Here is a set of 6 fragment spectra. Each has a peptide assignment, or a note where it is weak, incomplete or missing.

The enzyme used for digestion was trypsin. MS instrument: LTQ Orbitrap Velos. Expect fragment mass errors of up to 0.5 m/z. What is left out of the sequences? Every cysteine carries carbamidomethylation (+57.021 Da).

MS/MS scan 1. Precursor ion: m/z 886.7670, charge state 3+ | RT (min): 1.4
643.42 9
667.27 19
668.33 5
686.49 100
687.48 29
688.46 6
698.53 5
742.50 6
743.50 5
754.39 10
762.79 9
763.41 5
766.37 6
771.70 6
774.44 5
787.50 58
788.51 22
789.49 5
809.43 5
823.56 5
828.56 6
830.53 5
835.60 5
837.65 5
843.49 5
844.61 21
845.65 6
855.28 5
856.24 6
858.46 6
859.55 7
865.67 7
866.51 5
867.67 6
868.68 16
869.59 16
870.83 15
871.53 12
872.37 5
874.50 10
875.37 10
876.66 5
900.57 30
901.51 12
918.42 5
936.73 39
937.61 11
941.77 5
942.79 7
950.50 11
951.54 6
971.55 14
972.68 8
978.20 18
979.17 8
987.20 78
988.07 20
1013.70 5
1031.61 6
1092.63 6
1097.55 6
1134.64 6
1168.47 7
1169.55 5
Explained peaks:
  686.49 y6
  787.50 y7
  900.57 y8
  971.55 y9
  1134.64 y10
  667.27 b6
  754.39 b7
  950.50 b9
  1097.55 b10
  762.79 b15^2+
  844.61 b16^2+
  936.73 b18^2+
  987.20 b19^2+
  978.20 b19-H2O^2+
  668.33 b6 isotope
  687.48 y6 isotope
  788.51 y7 isotope
  901.51 y8 isotope
  951.54 b9 isotope
  972.68 y9 isotope
Candidate: (ac)-DHDTGVSPVFAGGIEYAITPEIATR, probability 65%; else something unlisted, probability 35%

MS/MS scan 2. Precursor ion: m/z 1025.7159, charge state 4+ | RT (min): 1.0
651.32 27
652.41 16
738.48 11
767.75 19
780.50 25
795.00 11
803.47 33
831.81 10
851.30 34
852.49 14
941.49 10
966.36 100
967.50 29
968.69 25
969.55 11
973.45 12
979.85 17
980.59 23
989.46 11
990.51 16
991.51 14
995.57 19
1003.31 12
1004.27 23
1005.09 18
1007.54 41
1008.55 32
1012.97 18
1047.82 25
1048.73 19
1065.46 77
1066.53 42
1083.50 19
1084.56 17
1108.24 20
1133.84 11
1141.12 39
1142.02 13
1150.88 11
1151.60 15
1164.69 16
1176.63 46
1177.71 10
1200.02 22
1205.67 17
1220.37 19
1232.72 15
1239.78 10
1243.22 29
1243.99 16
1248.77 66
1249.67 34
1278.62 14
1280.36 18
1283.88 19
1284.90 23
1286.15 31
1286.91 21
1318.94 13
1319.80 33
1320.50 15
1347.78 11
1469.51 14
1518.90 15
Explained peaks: none made
Candidate: unknown

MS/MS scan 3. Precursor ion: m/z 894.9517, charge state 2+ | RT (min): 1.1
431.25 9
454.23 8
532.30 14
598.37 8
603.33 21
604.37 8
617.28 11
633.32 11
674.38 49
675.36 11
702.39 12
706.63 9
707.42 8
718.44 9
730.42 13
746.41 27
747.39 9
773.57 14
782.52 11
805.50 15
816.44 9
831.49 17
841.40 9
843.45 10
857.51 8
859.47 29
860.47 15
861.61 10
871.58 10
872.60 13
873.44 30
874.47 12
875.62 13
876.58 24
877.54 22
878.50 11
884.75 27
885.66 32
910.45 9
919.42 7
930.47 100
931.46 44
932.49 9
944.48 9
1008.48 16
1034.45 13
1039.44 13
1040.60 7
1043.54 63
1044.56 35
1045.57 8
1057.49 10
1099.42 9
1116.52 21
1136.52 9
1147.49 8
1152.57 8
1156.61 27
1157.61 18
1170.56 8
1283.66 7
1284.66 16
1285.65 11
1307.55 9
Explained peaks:
  431.25 y5
  532.30 y6
  603.33 y7
  702.39 y8
  816.44 y9
  873.44 y10
  930.47 y11
  1043.54 y12
  1156.61 y13
  1284.66 y14
  633.32 b5
  746.41 b6
  859.47 b7
  841.40 b7-H2O
  718.44 a6
  831.49 a7
  885.66 precursor-H2O^2+
  604.37 y7 isotope
  747.39 b6 isotope
  860.47 b7 isotope
  874.47 y10 isotope
  931.46 y11 isotope
  1044.56 y12 isotope
  1157.61 y13 isotope
  1285.65 y14 isotope
Candidate: YP(ox)DLQIIGGNVATGAGAR, probability 30%; else something unlisted, probability 70%

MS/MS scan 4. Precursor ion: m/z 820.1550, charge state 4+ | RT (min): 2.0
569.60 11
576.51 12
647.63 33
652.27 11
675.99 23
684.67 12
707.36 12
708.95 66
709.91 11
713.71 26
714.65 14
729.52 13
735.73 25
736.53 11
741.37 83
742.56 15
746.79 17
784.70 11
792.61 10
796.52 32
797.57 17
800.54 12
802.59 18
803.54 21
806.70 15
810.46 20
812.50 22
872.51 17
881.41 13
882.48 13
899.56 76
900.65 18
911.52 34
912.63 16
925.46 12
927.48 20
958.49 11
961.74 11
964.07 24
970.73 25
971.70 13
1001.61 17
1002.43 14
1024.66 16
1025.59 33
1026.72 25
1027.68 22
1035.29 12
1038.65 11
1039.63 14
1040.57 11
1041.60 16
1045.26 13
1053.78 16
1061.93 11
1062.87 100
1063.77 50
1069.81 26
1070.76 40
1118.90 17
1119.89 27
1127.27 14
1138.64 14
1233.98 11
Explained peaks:
  796.52 y6
  911.52 y7
  1025.59 y8
  1138.64 y9
  872.51 b8
  1035.29 b18^2+
  1070.76 b19^2+
  1127.27 b20^2+
  741.37 b7-H2O
  742.56 b7-H2O isotope
  797.57 y6 isotope
  912.63 y7 isotope
  1026.72 y8 isotope
Candidate: ELGTKDDLLEVAM(ox)ELEH(ox)IALNDPYFIEK, probability 20%; else ELGTKDDLLEVAM(ox)ELEHIALNDP(ox)YFIEK, probability 10%; else something unlisted, probability 70%
Same sequence; the site is what is uncertain.

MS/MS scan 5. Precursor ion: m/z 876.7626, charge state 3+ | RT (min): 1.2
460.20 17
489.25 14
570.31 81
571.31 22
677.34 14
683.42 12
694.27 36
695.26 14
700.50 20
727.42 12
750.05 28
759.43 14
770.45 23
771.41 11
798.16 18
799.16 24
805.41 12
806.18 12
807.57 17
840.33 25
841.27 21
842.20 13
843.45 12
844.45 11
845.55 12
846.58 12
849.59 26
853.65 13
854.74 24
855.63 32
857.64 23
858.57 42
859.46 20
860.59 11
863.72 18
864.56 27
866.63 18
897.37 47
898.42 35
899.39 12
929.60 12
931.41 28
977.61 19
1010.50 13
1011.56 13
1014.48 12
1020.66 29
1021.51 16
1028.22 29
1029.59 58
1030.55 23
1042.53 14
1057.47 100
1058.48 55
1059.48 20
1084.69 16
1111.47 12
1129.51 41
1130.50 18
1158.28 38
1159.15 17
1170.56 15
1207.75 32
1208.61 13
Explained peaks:
  570.31 y5
  683.42 y6
  770.45 y7
  1014.48 y9
  1129.51 y10
  977.61 y18^2+
  1028.22 y19^2+
  1084.69 y20^2+
  1158.28 y21^2+
  1207.75 y22^2+
  460.20 b4
  700.50 b13^2+
  750.05 b14^2+
  807.57 b15^2+
  929.60 b17^2+
  1029.59 b19^2+
  1170.56 b22^2+
  1111.47 y10-H2O
  727.42 b7-H2O
  571.31 y5 isotope
  771.41 y7 isotope
  1130.50 y10 isotope
Candidate: NVVM(ox)ITAQNHGFAVDEDSLPANLR picked at isotope +1, probability 90%
Modifications: oxidation on M4
Elemental formula: C112H179N33O38S
Theoretical neutral mass: 2626.2809 Da

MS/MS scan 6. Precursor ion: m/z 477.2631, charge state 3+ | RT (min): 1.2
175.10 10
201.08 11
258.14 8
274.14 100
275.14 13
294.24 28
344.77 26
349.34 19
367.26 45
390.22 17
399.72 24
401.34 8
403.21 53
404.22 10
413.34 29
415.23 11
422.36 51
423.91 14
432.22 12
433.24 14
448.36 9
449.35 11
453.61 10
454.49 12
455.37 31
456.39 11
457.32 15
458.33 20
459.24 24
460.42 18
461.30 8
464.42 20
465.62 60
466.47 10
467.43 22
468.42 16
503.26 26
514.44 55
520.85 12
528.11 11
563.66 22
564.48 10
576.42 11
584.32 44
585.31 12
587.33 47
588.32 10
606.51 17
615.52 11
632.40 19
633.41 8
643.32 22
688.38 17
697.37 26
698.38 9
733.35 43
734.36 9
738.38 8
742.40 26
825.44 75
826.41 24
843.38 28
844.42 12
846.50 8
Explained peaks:
  175.10 y1
  274.14 y2
  403.21 y3
  587.33 y5
  688.38 y6
  344.77 y6^2+
  615.52 y11^2+
  201.08 b2
  415.23 b4
  643.32 b6
  742.40 b7
  843.38 b8
  422.36 b8^2+
  514.44 b10^2+
  825.44 b8-H2O
  404.22 y3 isotope
  588.32 y5 isotope
  826.41 b8-H2O isotope
  844.42 b8 isotope
Candidate: VTDVIDVTIAEVR, probability 90%
Modifications: none
Elemental formula: C62H108N16O22
Theoretical neutral mass: 1428.7824 Da